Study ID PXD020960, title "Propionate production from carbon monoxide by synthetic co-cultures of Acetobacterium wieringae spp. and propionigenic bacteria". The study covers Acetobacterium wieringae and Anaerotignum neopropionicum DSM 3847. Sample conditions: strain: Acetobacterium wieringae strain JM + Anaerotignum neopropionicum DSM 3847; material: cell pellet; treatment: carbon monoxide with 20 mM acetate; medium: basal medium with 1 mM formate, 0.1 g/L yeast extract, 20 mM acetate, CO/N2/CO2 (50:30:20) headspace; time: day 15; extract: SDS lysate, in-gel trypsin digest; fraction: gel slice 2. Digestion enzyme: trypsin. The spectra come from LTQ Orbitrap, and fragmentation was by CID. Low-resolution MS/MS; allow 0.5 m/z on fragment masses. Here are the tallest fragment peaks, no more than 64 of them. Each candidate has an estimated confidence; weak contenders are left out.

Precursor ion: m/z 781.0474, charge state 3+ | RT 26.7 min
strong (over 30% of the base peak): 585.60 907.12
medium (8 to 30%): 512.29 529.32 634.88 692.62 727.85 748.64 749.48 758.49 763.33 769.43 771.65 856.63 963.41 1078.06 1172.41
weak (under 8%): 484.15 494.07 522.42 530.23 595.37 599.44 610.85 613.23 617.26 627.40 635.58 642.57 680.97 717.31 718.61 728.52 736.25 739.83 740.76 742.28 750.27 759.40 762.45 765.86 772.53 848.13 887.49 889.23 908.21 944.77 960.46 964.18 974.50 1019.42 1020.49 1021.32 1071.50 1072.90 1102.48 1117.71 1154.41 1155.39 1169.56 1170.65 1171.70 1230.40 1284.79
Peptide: GEDNITEQADVPGEKLDLQNR (prob. 99%)
Chemical formula: C96H157N29O39; Matched intensity: 54%; Cleavages seen: 8 of 20; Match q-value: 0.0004; Protein: Aminopeptidase 2 (CLNEO_05580, A0A136WIT3)
Annotation: 758.49 y6 | 1169.56 y10 | 585.60 y10(2+) | 634.88 y11(2+) +V | 692.62 y12(2+) +D | 727.85 y13(2+) +A | 856.63 y15(2+) +EQ | 907.12 y16(2+) +T | 1078.06 y19(2+) +DNI | 529.32 b5 | 887.49 b8 +TEQ | 1172.41 b11 +ADV | 627.40 y5-H2O | 512.29 b5-NH3 or y4-H2O | 963.41 b18(2+) or y17(2+) | 1170.65 y10 iso1